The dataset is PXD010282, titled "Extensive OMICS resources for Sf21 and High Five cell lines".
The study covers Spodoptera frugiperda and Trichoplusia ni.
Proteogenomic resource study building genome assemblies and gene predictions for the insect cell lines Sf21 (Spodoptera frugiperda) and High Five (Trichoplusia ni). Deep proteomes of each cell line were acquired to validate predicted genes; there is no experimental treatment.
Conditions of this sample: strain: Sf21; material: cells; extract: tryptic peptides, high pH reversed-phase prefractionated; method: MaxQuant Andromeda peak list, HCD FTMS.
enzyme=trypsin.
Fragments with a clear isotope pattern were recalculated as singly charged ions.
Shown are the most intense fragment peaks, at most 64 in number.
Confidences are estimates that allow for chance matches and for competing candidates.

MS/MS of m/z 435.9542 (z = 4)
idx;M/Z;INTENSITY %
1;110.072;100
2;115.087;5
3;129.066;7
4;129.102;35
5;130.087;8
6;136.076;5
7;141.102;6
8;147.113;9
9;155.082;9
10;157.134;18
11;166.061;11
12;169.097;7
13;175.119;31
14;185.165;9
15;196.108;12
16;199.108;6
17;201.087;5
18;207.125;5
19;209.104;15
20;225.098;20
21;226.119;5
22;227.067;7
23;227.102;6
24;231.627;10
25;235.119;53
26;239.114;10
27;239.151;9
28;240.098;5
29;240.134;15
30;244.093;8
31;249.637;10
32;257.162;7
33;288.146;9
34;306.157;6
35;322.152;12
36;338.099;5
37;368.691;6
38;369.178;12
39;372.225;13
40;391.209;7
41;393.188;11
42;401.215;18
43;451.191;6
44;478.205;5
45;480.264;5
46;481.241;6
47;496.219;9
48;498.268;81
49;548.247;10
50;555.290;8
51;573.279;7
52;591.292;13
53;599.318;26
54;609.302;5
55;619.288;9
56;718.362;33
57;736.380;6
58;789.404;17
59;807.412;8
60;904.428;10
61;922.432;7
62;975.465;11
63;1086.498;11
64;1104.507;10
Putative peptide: APHSPEEADAHTPPER
Match confidence: very high
PTMs: none | Chemical formula: C73H109N23O27 | Bond coverage: 11 of 15 | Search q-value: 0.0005 | Precursor neutral mass: 1739.788 Da
Labelled peaks: [(110.072, "imm(H)"), (498.268, "y4"), (235.119, "int PH"), (718.362, "y6-H2O"), (175.119, "y1"), (599.318, "y5"), (225.098, "int HS"), (401.215, "y3"), (789.404, "y7-H2O"), (209.104, "int AH"), (591.292, "a6"), (322.152, "int PHS"), (975.465, "y9-H2O"), (393.188, "b4"), (249.637, "y4²⁺"), (904.428, "y8-H2O"), (1104.507, "y10-H2O"), (239.114, "int HT"), (548.247, "int PHSPE"), (288.146, "b3-H2O"), (619.288, "b6"), (807.412, "y7"), (169.097, "b2"), (922.432, "y8"), (451.191, "int HSPE"), (227.102, "int PE"), (736.380, "y6"), (368.691, "y6²⁺"), (306.157, "b3"), (141.102, "a2"), (199.108, "int TP"), (481.241, "y4-NH3"), (207.125, "int PH-CO"), (201.087, "int EA")]